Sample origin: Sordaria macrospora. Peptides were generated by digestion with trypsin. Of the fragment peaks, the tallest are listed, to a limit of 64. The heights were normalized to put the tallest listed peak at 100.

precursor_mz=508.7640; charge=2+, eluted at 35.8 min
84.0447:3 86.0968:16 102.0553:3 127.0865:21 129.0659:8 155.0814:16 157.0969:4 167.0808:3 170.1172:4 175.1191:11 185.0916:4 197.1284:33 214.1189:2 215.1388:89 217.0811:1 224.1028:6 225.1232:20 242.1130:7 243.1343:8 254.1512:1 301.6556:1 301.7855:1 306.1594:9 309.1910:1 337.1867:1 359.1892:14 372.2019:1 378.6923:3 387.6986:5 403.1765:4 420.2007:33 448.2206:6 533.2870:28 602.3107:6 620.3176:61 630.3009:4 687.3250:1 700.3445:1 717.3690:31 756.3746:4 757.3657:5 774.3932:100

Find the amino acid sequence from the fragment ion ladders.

The neutral mass calculated from the precursor m/z 508.7640 and charge 2+ is 1015.513 Da.

Series: y; read from: C-terminus; start: water plus a proton (19.018):
y1 175.1191: +156.1013 = R
y2 306.1594: +131.0403 = M
y3 420.2007: +114.0413 = N
y4 533.2870: +113.0863 = L/I
y5 620.3176: +87.0306 = S
y6 717.3690: +97.0514 = P
y7 774.3932: +57.0242 = G
MH+ minus the last y ion: 242.13 = a gap, perhaps E + L/I, or K + N

Sequence with mass gaps: [gap 242.13]GPSLNMR. Mass does not tell L from I, so L stands for either.

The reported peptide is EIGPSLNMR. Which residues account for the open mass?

Gap 242.13 -> EI (242.127)
The whole peptide comes to 1015.512 Da, against 1015.513 measured.

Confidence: 0.99
Assignments: 84.04: imm E-18; 86.10: imm L/I; 102.06: a1; 127.09: int. GP-28; 155.08: int. GP; 157.10: int. PS-28; 167.08: int. PS-18; 175.12: y1; 185.09: int. PS; 215.14: a2; 224.10: int. GPS-18; 225.12: b2-18; 242.11: int. GPS; 243.13: b2; 301.66: y5-18^2+; 306.16: y2; 359.19: y6^2+; 378.69: y7-18^2+; 387.70: y7^2+; 403.18: y3-17; 420.20: y3; 533.29: y4; 602.31: y5-18; 620.32: y5; 700.34: y6-17; 717.37: y6; 756.37: y7-18; 757.37: y7-17; 774.39: y7